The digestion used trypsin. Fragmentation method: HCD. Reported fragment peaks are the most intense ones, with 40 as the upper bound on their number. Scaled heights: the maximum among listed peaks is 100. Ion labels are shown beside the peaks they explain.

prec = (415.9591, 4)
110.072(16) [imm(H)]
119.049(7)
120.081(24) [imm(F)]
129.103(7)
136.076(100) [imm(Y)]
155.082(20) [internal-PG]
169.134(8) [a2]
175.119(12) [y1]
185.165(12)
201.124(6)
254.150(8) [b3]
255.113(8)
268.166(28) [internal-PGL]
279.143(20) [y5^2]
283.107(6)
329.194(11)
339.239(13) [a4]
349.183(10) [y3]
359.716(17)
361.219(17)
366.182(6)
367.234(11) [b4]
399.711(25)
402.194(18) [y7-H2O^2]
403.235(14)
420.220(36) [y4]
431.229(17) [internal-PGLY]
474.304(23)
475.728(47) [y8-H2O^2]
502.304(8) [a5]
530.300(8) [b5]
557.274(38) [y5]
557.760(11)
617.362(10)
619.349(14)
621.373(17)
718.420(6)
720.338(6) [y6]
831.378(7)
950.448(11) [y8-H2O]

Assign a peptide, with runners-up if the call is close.
#1 VPGLYYFTYHASSR	very high, 99%

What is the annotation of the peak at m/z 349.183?
The peak at m/z 349.183 is assigned to y3, which represents the last 3 residues (SSR), charge 1+.

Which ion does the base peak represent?
The peak at m/z 136.076 is imm(Y): the immonium ion of tyrosine.